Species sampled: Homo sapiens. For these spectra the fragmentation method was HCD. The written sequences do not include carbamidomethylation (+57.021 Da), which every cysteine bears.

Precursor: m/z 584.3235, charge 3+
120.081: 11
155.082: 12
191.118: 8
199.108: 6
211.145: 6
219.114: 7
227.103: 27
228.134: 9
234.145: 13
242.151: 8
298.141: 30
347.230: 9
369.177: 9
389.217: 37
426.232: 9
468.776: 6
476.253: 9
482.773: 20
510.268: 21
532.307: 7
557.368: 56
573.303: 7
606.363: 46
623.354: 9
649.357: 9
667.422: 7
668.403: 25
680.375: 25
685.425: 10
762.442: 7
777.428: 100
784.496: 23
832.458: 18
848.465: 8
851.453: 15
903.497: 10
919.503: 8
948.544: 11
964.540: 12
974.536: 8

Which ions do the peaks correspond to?
510.27 y4; 623.35 y5; 680.38 y6; 777.43 y7; 389.22 y7++; 848.47 y8; 919.50 y9; 573.30 y11++; 242.15 b2; 606.36 b6; 832.46 b8; 903.50 b9; 974.54 b10; 476.25 b5-NH3; 155.08 internal-GP; 199.11 internal-PE-CO; 211.15 internal-PL; 227.10 internal-PE; 298.14 internal-PEA; 369.18 internal-PEAA; 120.08 Imm-F

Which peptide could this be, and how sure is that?
LQGPPLPEAAPGITSFR
Match confidence: near certain